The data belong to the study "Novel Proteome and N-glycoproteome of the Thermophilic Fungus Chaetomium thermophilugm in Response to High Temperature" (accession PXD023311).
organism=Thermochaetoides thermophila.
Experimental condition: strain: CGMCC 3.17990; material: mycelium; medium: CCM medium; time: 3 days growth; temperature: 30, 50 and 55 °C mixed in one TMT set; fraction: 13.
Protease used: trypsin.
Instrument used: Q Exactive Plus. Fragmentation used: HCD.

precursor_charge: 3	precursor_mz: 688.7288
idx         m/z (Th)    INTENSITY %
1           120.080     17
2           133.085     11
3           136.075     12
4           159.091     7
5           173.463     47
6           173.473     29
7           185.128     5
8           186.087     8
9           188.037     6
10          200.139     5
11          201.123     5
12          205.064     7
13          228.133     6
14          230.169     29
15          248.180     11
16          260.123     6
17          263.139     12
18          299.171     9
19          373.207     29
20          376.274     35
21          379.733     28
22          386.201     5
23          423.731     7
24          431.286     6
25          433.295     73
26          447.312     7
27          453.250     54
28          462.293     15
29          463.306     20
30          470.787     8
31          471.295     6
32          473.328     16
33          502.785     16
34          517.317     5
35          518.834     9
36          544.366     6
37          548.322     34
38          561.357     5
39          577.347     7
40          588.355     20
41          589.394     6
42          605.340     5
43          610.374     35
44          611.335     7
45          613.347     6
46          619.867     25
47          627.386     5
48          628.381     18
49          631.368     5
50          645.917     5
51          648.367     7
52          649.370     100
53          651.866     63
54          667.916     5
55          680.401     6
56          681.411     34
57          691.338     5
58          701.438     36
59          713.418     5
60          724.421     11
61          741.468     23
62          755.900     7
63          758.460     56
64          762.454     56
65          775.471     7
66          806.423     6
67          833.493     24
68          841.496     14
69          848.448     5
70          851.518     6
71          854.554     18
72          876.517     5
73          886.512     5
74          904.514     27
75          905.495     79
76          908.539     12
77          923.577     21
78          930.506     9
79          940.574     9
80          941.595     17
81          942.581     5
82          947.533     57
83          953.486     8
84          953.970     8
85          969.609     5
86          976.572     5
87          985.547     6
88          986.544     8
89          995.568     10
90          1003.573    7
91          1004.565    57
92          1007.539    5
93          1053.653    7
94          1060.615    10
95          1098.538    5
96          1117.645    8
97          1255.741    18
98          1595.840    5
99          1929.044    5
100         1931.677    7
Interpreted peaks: 376.274 (y1+ +K[TMT6plex]), 433.295 (y2+ +G), 548.322 (y3+ +D), 649.370 (y4+ +T), 762.454 (y5+ +L), 833.493 (y6+ +A), 947.533 (y7+ +N), 1060.615 (y8+ +I), 517.317 (b3+ +[TMT6plex]-SLS), 588.355 (b4+ +A), 701.438 (b5+ +L), 758.460 (b6+ +G), 905.495 (b7+ +M[Oxidation]), 1004.565 (b8+ +V), 1117.645 (b9+ +I), 930.506 (y7-NH3+), 841.496 (b7-CH4SO+), 986.544 (b8-H2O+), 1053.653 (b9-CH4SO+), 976.572 (a8+), 299.171 (int(INA)), 230.169 (intact tag)
Candidate: [TMT6plex]-SLSALGM[Oxidation]VINALTDGK[TMT6plex]
P(correct): 0.99
Mods: a TMT 6/10/11-plex tag on the N-terminus, oxidation on M7 and a TMT 6/10/11-plex tag on K16
Elemental formula: C84[13C]8H160N20[15N]2O28S
Intensity explained: 43%
Organism: Chaetomium thermophilum
Measured neutral mass: 2063.165 Da
Order not shown by the fragments: S1-S3